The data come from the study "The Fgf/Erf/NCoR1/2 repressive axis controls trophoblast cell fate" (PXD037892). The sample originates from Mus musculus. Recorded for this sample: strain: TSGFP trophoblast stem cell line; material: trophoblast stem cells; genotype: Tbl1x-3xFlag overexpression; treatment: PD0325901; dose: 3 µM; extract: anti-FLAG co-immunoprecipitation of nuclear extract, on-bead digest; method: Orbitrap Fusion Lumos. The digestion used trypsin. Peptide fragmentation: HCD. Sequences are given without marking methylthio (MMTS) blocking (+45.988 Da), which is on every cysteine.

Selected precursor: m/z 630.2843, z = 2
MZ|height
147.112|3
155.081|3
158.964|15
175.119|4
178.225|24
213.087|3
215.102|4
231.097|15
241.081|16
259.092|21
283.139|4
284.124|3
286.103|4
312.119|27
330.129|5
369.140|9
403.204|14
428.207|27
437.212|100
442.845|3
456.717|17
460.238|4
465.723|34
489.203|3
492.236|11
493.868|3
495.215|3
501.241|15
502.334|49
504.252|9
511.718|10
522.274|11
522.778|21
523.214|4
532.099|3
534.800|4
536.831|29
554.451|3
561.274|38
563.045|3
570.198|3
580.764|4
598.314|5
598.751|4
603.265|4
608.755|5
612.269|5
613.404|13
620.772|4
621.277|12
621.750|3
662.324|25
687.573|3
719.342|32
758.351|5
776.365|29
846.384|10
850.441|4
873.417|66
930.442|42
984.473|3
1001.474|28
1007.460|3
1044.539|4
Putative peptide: EEAGPGGTGTGGNR - 99%
Mods: none
Elemental formula: C48H78N18O22
Calculated mass: 1258.5538 Da
Mass error: +0.2 ppm
Intensity explained: 68%
Bonds covered: 10 of 13
Observed mass: 1258.554 Da
Order taken from the database: G11-N13
Fragment annotation:
ion	m/z
y10(2+)	437.21
y10	873.42
y11	930.44
y6	561.27
y11(2+)	465.72
y8	719.34
y9	776.37
y12	1001.47
y10-H2O(2+)	428.21
b3-H2O	312.12
y7	662.32
b2	259.09
y11-H2O(2+)	456.72
b2-H2O	241.08
y12(2+)	501.24
a2	231.10
y4	403.20
parent-H2O(2+)	621.28
y12-H2O(2+)	492.24
y5	504.25
b4-H2O	369.14
b3	330.13
y9-H2O	758.35
b6-H2O	523.21
AGPG internal	283.14
y1	175.12
GP internal	155.08